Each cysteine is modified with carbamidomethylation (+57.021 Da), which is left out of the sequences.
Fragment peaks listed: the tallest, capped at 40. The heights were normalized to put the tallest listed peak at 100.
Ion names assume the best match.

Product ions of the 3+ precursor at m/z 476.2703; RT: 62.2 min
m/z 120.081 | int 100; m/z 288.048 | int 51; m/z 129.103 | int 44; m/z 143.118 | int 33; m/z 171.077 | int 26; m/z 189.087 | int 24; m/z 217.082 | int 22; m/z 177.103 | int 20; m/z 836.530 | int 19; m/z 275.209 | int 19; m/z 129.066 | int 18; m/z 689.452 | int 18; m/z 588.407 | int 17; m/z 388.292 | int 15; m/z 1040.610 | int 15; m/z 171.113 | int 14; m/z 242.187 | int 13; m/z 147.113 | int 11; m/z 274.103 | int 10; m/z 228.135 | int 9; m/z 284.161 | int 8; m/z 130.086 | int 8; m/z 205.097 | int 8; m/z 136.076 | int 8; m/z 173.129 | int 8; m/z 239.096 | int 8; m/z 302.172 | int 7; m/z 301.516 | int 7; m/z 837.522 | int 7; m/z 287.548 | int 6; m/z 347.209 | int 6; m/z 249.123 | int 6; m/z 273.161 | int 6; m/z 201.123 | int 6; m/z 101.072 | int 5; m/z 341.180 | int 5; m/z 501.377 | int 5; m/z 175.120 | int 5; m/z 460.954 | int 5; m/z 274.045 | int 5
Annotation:
y1: 147.113
y2: 275.209
y3: 388.292
y4: 501.377
y5: 588.407
y6: 689.452
y7: 836.530
y9: 1040.610
b2: 217.082
b3: 274.103
y1-H2O: 129.103
y1-NH3: 130.086
a2: 189.087
internal GL-CO: 143.118
internal GL: 171.113
internal SI-CO: 173.129
internal GF-CO: 177.103
internal SI: 201.123
internal GF: 205.097
internal GLG: 228.135
internal LK: 242.187
internal FT: 249.123
internal TSI-H2O: 284.161
internal TSI: 302.172
imm(F): 120.081
Suggested sequence: TDGLGFFTSILKK 0.99
Elemental formula: C67H107N15O19 | Precursor error: +1.6 ppm | Intensity explained: 73% | Cleavages seen: 10 of 12 | Order not fixed by the main ion series: T1-D2, G5-F6

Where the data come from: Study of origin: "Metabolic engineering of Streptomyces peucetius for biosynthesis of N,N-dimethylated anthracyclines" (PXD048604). Source organism: Streptomyces peucetius subsp. caesius. The industrial Streptomyces peucetius strain G001 was engineered with aclarubicin and rhodomycin pathway genes and a dnrS deletion to produce N,N-dimethylated anthracyclines. Label-free quantitative proteomics of the engineered strain MAG304, grown in E1 medium and harvested after 2, 3 or 4 days, was used to check whether the P450 DoxA is abundant enough. Digestion: trypsin. Run on Q Exactive HF, fragmented with HCD.